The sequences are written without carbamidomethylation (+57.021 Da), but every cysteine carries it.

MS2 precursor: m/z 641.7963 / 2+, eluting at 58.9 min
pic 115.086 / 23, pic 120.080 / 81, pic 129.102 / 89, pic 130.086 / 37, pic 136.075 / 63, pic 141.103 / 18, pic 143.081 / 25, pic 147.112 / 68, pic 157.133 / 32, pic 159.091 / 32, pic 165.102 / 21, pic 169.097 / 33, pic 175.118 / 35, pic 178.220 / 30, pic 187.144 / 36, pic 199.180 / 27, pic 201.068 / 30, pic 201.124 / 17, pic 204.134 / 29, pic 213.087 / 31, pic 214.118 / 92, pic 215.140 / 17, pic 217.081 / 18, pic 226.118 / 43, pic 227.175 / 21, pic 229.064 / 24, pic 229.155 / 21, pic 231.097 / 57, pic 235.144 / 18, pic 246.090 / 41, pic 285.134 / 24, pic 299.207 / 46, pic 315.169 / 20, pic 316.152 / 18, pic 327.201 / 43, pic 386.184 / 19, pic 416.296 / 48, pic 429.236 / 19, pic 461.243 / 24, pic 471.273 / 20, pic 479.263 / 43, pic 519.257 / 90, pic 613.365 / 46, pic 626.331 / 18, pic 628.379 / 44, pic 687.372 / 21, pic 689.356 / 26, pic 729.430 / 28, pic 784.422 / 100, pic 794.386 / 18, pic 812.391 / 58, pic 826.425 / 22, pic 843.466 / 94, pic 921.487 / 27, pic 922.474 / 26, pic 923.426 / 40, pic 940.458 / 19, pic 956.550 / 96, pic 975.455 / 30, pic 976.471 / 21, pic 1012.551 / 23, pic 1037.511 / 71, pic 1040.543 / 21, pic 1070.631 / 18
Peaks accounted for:
147.112	y1 +K
204.134	y2 +G
479.263	y4 +FQ
626.331	y5 +F
812.391	y7 +S(+27.99)A
940.458	y8 +Q
1037.511	y9 +P
519.257	y9 2+
246.090	b2 +MN
129.102	y1-H2O
130.086	y1-NH3
315.169	y3-NH3
794.386	y7-H2O
923.426	y8-NH3
229.064	b2-NH3
120.080	imm(F)
Match: MNPQS(+27.99)AFFQGK
P(correct): 90%
Elemental formula: C57H83N15O17S | Monoisotopic mass: 1281.5812 Da | Error: -2.5 ppm | Explained intensity: 31% | Cleavages seen: 7 of 10 | From protein: Sterol carrier protein 2 (SCP2, P22307) | Position in protein: 512-522 | Protein's organism: Homo sapiens | Residues whose order the peaks leave open: M1-N2, S5-A6, F8-Q9

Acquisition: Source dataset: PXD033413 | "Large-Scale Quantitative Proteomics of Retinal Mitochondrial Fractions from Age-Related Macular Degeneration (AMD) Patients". Sample from Homo sapiens. Protease: trypsin. The experiment used Orbitrap Fusion Lumos as its mass spectrometer.